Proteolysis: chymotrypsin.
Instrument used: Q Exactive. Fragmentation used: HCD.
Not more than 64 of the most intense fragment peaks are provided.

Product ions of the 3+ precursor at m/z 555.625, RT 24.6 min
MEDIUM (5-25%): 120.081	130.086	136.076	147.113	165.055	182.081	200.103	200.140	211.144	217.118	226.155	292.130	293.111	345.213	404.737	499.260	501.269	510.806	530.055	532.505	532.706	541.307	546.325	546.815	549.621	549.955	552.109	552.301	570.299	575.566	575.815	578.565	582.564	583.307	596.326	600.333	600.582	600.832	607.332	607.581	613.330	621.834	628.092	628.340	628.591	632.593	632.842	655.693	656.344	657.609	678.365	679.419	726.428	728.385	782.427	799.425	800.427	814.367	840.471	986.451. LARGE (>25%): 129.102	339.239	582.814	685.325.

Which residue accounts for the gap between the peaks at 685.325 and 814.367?
gap=129.042; residue=glutamate (E); residue mass=129.043

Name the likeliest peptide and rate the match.
  RGPTSADETAKKIQY (very strong)

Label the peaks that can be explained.
y1+ +Y = 182.081, y5+ = 679.419, b5+ = 499.260, b6+ +A = 570.299, b7+ +D = 685.325, b8+ +E = 814.367, b10+ +TA = 986.451, b13++ +KKI = 678.365, y2-H2O+ = 292.130, y2-NH3+ = 293.111, prec-H2O+++ = 549.621, prec-NH3+++ = 549.955, imm Y = 136.076

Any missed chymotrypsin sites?
Zero.